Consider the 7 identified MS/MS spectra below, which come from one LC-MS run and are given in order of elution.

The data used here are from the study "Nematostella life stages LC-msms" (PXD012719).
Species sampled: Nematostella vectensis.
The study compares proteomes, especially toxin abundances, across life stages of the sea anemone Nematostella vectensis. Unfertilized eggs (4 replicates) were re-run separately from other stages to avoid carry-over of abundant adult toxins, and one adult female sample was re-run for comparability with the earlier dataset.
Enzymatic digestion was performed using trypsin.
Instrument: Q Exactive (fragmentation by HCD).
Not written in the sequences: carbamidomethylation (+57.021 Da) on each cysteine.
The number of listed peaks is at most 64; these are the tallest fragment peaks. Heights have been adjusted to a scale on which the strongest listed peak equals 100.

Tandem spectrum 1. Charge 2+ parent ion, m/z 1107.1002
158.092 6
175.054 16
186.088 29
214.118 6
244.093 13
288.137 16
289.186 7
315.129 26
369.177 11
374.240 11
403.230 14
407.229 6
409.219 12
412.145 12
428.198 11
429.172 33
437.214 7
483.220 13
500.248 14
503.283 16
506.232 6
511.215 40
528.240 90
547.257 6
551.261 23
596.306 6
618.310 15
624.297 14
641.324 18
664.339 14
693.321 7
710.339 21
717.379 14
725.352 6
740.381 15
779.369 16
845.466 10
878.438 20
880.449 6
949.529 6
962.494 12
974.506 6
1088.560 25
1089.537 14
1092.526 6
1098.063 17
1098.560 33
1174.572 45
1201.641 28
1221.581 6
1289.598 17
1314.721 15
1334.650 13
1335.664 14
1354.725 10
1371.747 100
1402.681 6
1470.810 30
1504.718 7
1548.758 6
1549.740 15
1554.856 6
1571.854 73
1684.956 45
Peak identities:
- 374.240: y3 +NLK
- 503.283: y4 +E
- 618.310: y5 +D
- 717.379: y6 +V
- 845.466: y7 +K
- 974.506: y8 +E
- 1088.560: y9 +N
- 1201.641: y10 +L
- 1314.721: y11 +I
- 1371.747: y12 +G
- 1470.810: y13 +V
- 1571.854: y14 +T
- 1684.956: y15 +I
- 949.529: y17^2 +NV
- 186.088: b2 +NA
- 315.129: b3 +E
- 429.172: b4 +N
- 528.240: b5 +V
- 641.324: b6 +I
- 1354.725: y12-NH3
- 1554.856: y14-NH3
- 412.145: b4-NH3
- 511.215: b5-NH3
- 624.297: b6-NH3
- 725.352: b7-NH3
- 880.449: b9-H2O
- 158.092: a2
- 500.248: a5
- 1098.063: p-NH3^2
- 214.118: internal NV
- 244.093: internal EN
- 1098.560: p-NH3^2 iso1
Top hit: NAENVITVGILNEKVDENLK picked at isotope +1
Probability correct: 0.99
Theoretical neutral mass: 2211.1747 Da
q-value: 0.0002

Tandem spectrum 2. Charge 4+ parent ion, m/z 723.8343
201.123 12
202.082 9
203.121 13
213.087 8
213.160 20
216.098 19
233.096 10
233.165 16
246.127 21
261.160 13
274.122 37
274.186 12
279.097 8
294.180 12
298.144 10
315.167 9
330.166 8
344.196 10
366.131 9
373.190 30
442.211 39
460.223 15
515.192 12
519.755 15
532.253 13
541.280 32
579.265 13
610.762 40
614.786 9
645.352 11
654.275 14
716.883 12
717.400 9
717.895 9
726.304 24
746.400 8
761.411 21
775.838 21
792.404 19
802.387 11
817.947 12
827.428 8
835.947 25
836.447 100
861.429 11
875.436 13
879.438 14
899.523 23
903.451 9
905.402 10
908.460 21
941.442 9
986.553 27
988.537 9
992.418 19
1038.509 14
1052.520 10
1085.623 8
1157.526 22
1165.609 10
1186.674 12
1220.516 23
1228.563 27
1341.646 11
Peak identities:
- 294.180: y2 +FK
- 905.402: y7
- 992.418: y8 +S
- 1220.516: y10 +PM
- 610.762: y10^2
- 654.275: y11^2 +S
- 726.304: y13^2 +GS
- 775.838: y14^2 +V
- 532.253: b4
- 792.404: b6 +LF
- 879.438: b7 +S
- 1157.526: b9 +YD
- 579.265: b9^2
- 1228.563: b10 +A
- 614.786: b10^2
- 1341.646: b11 +L
- 861.429: b7-H2O
- 941.442: b17-H2O^2
- 366.131: internal SYD
Top hit: YRPDLFSYDALVGSSPMSNCEHAFK picked at isotope +1
Probability correct: 0.99
Theoretical neutral mass: 2890.3055 Da
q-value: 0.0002

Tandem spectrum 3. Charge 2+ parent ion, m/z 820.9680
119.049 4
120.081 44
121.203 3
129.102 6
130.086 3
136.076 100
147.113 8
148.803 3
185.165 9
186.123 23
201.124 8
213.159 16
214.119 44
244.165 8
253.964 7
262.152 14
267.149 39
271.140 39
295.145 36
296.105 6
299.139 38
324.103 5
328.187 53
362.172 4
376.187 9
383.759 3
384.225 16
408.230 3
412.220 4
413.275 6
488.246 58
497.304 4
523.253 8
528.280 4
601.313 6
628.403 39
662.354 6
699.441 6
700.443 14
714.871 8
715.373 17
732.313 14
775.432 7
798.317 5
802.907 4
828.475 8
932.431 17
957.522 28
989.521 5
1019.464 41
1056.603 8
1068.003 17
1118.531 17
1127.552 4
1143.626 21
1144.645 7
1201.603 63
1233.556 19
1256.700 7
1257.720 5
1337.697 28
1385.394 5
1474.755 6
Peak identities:
- 147.113: y1 +K
- 628.403: y6
- 699.441: y7 +A
- 828.475: y8 +E
- 957.522: y9 +E
- 1056.603: y10 +V
- 1143.626: y11 +S
- 1256.700: y12 +L
- 214.119: b2 +NV
- 271.140: b3 +G
- 384.225: b4 +L
- 497.304: b5 +L
- 129.102: y1-H2O
- 130.086: y1-NH3
- 186.123: a2
- 413.275: internal LLSV
- 700.443: y7 iso1
Top hit: NVGLLSVEEAPGLTLK picked at isotope +1
Probability correct: 0.99
Theoretical neutral mass: 1638.9192 Da
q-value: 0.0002

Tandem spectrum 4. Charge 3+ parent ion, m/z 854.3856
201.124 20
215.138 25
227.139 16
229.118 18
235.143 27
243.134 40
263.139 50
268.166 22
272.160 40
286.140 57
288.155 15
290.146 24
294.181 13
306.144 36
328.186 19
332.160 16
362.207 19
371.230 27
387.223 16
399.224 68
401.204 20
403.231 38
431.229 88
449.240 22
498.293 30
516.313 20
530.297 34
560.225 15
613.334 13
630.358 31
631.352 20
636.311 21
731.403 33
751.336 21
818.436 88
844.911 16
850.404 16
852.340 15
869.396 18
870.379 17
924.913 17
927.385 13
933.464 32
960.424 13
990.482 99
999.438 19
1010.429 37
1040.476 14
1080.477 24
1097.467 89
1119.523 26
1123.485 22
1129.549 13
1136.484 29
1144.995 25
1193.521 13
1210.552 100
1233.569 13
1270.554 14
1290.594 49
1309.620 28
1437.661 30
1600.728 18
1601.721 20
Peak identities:
- 290.146: y2 +DR
- 403.231: y3 +L
- 516.313: y4 +L
- 630.358: y5 +N
- 731.403: y6 +T
- 818.436: y7 +S
- 933.464: y8 +D
- 990.482: y9 +G
- 1119.523: y10 +E
- 1233.569: y11 +N
- 1290.594: y12 +G
- 1437.661: y13 +F
- 1600.728: y14 +Y
- 869.396: y15^2 +H
- 1080.477: y18^2 +YMQ
- 1144.995: y19^2 +E
- 272.160: b3 +SAI
- 401.204: b4 +E
- 960.424: b8
- 1123.485: b9 +Y
- 1270.554: b10 +F
- 1193.521: b21^2
- 613.334: y5-NH3
- 924.913: y16-NH3^2
- 1136.484: y19-NH3^2
- 560.225: internal YMQH
- 1601.721: y14 iso1
Top hit: SAIEYMQHYFGNEGDSTNLLDR picked at isotope +1
Probability correct: 0.99
Theoretical neutral mass: 2559.1336 Da
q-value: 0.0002

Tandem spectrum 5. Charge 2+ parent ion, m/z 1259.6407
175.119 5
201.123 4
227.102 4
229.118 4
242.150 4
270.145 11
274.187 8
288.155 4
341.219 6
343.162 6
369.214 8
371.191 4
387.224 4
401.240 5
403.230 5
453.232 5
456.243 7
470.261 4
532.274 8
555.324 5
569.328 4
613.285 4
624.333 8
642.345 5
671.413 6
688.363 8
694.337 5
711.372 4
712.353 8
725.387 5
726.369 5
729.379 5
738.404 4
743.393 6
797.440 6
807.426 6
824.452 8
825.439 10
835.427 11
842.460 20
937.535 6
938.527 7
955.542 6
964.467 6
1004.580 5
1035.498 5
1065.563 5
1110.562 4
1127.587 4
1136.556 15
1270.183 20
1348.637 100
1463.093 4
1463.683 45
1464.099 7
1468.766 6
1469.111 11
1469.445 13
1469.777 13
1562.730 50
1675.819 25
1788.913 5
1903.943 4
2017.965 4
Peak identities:
- 175.119: y1 +R
- 274.187: y2 +V
- 403.230: y3 +E
- 532.274: y4 +E
- 688.363: y6 +GV
- 835.427: y7 +F
- 964.467: y8 +E
- 1035.498: y9 +A
- 1136.556: y10 +T
- 1348.637: y12 +PD
- 1562.730: y14 +VD
- 1675.819: y15 +I
- 1788.913: y16 +L
- 2017.965: y18 +DN
- 201.123: b2 +VT
- 288.155: b3 +S
- 387.224: b4 +V
- 729.379: b7 +LDN
- 842.460: b8 +L
- 955.542: b9 +I
- 270.145: b3-H2O
- 369.214: b4-H2O
- 711.372: b7-H2O
- 712.353: b7-NH3
- 824.452: b8-H2O
- 825.439: b8-NH3
- 937.535: b9-H2O
- 938.527: b9-NH3
- 229.118: internal LD
- 341.219: internal NLI
- 343.162: internal LDN
- 401.240: internal TSVL
- 456.243: internal LDNL
Top hit: VTSVLDNLIVDPDTAEFGVEEVR picked at isotope +1
Probability correct: 0.99
Theoretical neutral mass: 2516.2646 Da
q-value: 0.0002

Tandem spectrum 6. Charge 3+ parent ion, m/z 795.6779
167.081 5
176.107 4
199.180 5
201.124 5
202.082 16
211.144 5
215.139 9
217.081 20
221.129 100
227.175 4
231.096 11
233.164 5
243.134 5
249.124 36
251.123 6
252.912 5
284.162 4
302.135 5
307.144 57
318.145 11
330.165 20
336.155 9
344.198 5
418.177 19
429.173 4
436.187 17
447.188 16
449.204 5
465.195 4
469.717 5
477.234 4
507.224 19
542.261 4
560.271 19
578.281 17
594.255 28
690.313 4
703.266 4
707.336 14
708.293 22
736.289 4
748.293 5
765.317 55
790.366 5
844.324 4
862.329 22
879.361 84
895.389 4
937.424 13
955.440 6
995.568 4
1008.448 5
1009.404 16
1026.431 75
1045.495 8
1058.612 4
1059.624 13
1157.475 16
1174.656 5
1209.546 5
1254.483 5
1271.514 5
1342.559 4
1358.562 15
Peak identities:
- 307.144: y2 +CK
- 436.187: y3 +E
- 507.224: y4 +A
- 594.255: y5 +S
- 708.293: y6 +N
- 765.317: y7 +G
- 879.361: y8 +N
- 1026.431: y9 +F
- 1157.475: y10 +M
- 1271.514: y11 +N
- 249.124: b2 +TF
- 336.155: b3 +S
- 465.195: b4 +E
- 578.281: b5 +L
- 955.440: b8 +FTE
- 418.177: y3-H2O
- 748.293: y7-NH3
- 862.329: y8-NH3
- 1009.404: y9-NH3
- 1254.483: y11-NH3
- 318.145: b3-H2O
- 447.188: b4-H2O
- 560.271: b5-H2O
- 707.336: b6-H2O
- 937.424: b8-H2O
- 1209.546: b11-H2O
- 221.129: a2
- 202.082: internal SN
- 215.139: internal EL-CO
- 217.081: internal SE
- 231.096: internal TE
- 243.134: internal EL
- 302.135: internal TEA
- 330.165: internal SEL
- 449.204: internal FTEA
- 477.234: internal FSEL
Top hit: TFSELFTEASNMFNGNSAECK picked at isotope +1
Probability correct: 0.99
Theoretical neutral mass: 2383.0097 Da
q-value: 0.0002

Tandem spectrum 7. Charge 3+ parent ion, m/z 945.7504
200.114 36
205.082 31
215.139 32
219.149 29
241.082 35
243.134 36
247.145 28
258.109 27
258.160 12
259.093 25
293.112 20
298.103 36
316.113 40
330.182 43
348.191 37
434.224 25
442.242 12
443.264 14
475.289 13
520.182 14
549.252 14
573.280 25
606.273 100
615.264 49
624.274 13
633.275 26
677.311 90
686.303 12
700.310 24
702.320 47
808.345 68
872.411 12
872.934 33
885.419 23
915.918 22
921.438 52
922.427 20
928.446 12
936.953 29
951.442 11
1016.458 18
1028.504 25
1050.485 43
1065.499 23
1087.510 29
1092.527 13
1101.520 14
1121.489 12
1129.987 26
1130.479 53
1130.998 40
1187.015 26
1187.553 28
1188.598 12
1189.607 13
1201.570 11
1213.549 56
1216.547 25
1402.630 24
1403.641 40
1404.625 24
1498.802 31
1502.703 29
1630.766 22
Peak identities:
- 434.224: y4
- 549.252: y5 +D
- 606.273: y6 +G
- 677.311: y7 +A
- 808.345: y8 +M
- 921.438: y9 +L
- 1050.485: y10 +E
- 1213.549: y11 +Y
- 700.310: b6
- 885.419: y16-H2O^2
- 258.160: a2
Top hit: WVQDNGMTDTVCTLYELMAGDDTAK picked at isotope +1
Probability correct: 0.90
Theoretical neutral mass: 2833.2245 Da
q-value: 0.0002